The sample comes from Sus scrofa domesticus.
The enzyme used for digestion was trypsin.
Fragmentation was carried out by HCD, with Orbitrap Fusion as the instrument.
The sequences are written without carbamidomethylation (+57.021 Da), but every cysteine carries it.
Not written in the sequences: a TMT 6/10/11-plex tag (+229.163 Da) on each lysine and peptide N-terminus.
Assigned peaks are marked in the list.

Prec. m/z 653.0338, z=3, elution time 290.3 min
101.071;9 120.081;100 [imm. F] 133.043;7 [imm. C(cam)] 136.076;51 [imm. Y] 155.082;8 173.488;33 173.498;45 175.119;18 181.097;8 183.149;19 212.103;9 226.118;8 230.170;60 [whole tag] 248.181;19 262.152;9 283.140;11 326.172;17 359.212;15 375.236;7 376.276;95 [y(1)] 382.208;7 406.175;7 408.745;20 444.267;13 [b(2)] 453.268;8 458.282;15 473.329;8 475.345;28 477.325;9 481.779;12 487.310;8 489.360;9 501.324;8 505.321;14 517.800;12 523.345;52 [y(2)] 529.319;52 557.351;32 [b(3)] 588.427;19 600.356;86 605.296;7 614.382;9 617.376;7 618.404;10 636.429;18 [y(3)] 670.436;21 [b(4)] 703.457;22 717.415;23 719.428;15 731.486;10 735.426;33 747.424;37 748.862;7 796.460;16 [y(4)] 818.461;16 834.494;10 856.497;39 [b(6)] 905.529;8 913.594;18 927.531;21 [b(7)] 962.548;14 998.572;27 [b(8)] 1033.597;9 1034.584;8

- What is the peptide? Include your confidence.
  {"VDIIADAAYCIFK": "firm, 99%"}

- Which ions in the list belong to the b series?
  b2, b3, b4, b6, b7 and b8.

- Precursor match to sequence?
  The m/z calculates to 653.0338, so the error is 0.0 ppm.

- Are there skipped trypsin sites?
  Zero.